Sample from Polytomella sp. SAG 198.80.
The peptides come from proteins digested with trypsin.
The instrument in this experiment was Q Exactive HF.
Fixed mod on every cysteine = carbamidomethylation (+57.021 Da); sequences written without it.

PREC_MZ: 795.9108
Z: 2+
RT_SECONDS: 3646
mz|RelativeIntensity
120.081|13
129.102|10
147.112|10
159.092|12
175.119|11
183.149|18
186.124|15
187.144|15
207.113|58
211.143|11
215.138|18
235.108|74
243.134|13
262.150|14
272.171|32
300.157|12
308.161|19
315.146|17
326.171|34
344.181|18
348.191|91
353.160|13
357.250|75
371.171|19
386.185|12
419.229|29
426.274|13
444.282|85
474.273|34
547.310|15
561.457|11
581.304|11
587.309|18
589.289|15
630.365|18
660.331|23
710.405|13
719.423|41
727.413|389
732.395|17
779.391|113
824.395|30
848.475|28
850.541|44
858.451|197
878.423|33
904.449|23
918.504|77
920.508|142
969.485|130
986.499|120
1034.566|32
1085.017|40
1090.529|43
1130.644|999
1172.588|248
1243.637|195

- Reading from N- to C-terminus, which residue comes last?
  K = lysine.

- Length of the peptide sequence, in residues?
  It contains 13 residues.

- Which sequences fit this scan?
  * SFLAWQMPWSPLK - 0.99

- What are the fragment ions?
  120.081	imm. F
129.102	y1-H2O
147.112	y1
159.092	imm. W
183.149	int. PL-CO
207.113	a2
211.143	int. PL
235.108	b2
315.146	int. WQ
348.191	b3
353.160	int. PWS-H2O
357.250	y3
371.171	int. PWS
386.185	int. AWQ
419.229	b4
426.274	y4-H2O
444.282	y4
581.304	int. PWSPL
630.365	y5
727.413	y6
858.451	y7
969.485	y8-NH3
1172.588	y9
1243.637	y10

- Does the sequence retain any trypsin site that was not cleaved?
  There are none.

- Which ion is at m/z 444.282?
  The annotation at m/z 444.282 is y4, which stands for the last 4 residues (SPLK), charge 1+.